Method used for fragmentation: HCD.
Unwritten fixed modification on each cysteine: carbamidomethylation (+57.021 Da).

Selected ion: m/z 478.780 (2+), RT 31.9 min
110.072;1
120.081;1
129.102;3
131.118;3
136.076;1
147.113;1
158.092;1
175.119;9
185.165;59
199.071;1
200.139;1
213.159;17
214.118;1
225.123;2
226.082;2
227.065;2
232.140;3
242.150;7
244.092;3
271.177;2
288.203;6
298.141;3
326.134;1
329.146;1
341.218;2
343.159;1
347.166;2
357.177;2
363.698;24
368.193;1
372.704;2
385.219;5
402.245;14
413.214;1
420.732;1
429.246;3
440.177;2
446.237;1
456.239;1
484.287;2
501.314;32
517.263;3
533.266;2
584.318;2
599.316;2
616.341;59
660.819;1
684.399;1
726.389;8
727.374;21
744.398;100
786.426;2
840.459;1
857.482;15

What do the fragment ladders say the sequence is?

Precursor record: m/z 478.780 | charge 2+ | neutral mass 955.545 Da.

From a start of water plus a proton (19.018), the y ions read from the C-terminal end:
y1 175.119: +156.101 = R
y2 288.203: +113.084 = L/I
y3 402.245: +114.042 = N
y4 501.314: +99.069 = V
y5 616.341: +115.027 = D
y6 744.398: +128.057 = Q
y7 857.482: +113.084 = L/I
From the end of the y ladder to the whole peptide (MH+): 99.07 = V

b-ion ladder, read starting at the N-terminus, from a single proton (1.007):
b2 213.159: +212.152 = possibly L/I + V
b3 341.218: +128.059 = Q

The assignment is VLQDVNLR, and calculation gives its mass as 955.545 Da. The masses do not tell L from I, so that choice is not read from the ladders.

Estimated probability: 99%
Assigned peaks:
158.09 y1-NH3+
175.12 y1+
185.17 a2+
213.16 b2+
214.12 VN internal
242.15 LQ internal
244.09 QD internal
271.18 y2-NH3+
288.20 y2+
329.15 DVN internal
341.22 b3+
343.16 QDV internal
357.18 LQD internal
363.70 y6-H2O++
372.70 y6++
385.22 y3-NH3+
402.25 y3+
420.73 y7-NH3++
429.25 y7++
484.29 y4-NH3+
501.31 y4+
599.32 y5-NH3+
616.34 y5+
726.39 y6-H2O+
727.37 y6-NH3+
744.40 y6+
840.46 y7-NH3+
857.48 y7+